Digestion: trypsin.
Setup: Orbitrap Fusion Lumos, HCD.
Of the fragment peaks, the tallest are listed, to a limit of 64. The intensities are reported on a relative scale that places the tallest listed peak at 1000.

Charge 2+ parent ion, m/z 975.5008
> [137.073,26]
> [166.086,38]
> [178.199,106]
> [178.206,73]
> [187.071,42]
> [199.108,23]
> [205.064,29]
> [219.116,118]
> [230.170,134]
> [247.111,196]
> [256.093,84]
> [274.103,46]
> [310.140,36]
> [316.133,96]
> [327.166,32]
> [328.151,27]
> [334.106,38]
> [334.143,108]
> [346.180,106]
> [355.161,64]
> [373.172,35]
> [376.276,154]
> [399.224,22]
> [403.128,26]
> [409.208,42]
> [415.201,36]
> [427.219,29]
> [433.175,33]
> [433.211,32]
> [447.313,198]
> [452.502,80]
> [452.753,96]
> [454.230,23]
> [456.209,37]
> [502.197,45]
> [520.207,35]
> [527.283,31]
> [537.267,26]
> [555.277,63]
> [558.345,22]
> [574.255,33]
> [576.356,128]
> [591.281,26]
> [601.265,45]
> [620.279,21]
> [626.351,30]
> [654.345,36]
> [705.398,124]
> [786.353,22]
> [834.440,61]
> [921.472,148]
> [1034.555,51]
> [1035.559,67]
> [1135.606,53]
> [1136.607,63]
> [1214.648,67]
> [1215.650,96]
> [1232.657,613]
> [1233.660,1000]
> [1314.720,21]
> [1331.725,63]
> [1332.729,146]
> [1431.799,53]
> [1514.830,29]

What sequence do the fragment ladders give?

Precursor: m/z 975.5008; charge: 2+; neutral mass: 1948.987 Da.

Reading from the C-terminal end, the y series starts at water plus a proton (19.018):
y1 376.276: +357.258 = K(+229.16)
y2 447.313: +71.037 = A
y3 576.356: +129.043 = E
y4 705.398: +129.042 = E
y5 834.440: +129.042 = E
y6 921.472: +87.032 = S
y7 1034.555: +113.083 = L/I
y8 1135.606: +101.051 = T
y9 1232.657: +97.051 = P
y10 1331.725: +99.068 = V
Beyond the last y ion, up to the whole peptide (MH+): 618.27 = a gap (residues unknown)

The b ions, taken from the N-terminus, build up from a proton (1.007):
b? 187.071: +186.064 = tentatively W, or A + D, or E + G, order unknown
b? 274.103: +87.032 = S
b? 373.172: +99.069 = V
b? 520.207: +147.035 = M(+15.99)

Between the cleavages of b 520.207 and y 1331.725, by the precursor mass: 99.07 = V

These steps get as far as [186.064]SVM[Oxidation]VVPTLSEEEAK[TMT6plex], leaving the gaps open. L is written for L/I.

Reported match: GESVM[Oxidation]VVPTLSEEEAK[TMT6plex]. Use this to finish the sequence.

186.064: GE, 186.064 by calculation
Peptide mass: 1948.987 Da (calculated).

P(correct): 0.99
Fragment annotation:
187.071 → b2
199.108 → int(PT)
219.116 → int(VM[Oxidation]-CO)
230.170 → tag ion
247.111 → int(VM[Oxidation])
256.093 → b3-H2O
274.103 → b3
316.133 → int(SVM[Oxidation]-H2O)
334.143 → int(SVM[Oxidation])
346.180 → int(VM[Oxidation]V)
355.161 → b4-H2O
373.172 → b4
376.276 → y1
399.224 → int(PTLS)
433.211 → int(SVM[Oxidation]V)
447.313 → y2
456.209 → b5-CH4SO
502.197 → b5-H2O
520.207 → b5
555.277 → b6-CH4SO
558.345 → y3-H2O
576.356 → y3
601.265 → b6-H2O
654.345 → b7-CH4SO
705.398 → y4
834.440 → y5
921.472 → y6
1034.555 → y7
1135.606 → y8
1136.607 → y8 M+1
1214.648 → y9-H2O
1215.650 → y9-H2O M+1
1232.657 → y9
1331.725 → y10